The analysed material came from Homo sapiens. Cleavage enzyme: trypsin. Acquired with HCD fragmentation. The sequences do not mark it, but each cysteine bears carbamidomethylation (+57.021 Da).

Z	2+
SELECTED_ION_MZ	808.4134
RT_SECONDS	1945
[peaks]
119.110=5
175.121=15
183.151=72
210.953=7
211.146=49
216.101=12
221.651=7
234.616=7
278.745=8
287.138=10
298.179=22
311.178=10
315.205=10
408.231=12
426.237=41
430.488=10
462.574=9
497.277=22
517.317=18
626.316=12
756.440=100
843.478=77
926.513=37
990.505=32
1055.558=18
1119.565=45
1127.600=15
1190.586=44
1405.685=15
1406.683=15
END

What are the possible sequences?
1. PLSQAEM[Oxidation]SPAASAAIR [confident, 99%]

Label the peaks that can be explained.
{"756.44": "y8", "843.48": "y9", "183.15": "a2", "211.15": "b2", "1119.57": "y11", "1190.59": "y12", "426.24": "b4", "926.51": "y10-CH4SO", "990.51": "y10", "497.28": "b5", "298.18": "b3", "517.32": "y5", "1055.56": "y11-CH4SO", "175.12": "y1", "1406.68": "y14 M+1", "1405.69": "y14", "626.32": "b6", "408.23": "b4-H2O", "216.10": "int(SQ)", "287.14": "int(SQA)"}

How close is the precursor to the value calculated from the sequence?
The calculated m/z comes out at 808.4091, for an error of +5.4 ppm.